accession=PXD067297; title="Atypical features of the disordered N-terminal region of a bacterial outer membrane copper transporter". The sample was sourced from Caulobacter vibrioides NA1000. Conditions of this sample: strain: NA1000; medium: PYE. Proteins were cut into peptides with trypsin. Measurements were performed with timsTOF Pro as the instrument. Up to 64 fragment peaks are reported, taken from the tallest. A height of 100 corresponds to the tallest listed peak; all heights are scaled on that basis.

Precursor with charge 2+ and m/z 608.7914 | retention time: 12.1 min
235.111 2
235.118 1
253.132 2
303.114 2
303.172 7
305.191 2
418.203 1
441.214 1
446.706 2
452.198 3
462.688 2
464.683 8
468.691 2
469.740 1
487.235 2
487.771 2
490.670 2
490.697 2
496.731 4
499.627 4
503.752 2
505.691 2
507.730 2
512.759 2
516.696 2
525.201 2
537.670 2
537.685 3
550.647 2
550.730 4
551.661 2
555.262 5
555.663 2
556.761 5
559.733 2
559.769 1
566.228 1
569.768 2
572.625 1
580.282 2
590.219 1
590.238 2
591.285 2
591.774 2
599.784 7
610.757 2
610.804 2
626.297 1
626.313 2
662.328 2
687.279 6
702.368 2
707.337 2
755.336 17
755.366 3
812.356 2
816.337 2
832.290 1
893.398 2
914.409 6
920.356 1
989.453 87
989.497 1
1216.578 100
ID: NLPHEAHDQR
Confidence: 0.99
Modified residues: none | Precursor error: -5.1 ppm | Bond coverage: 7 of 9 | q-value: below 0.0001 | From protein: 5-formyltetrahydrofolate cyclo-ligase (CCNA_03354, A0A0H3CBD3) | Residues whose order the peaks leave open: N1-L2, Q9-R10
Matched peaks: y2 303.172, y3 418.203, y7++ 446.706, y4 555.262, b5 591.285, parent-H2O++ 599.784, y5 626.297, b6 662.328, internal PHEAHD 687.279, y6 755.336, b8 914.409, y8 989.453, parent 1216.578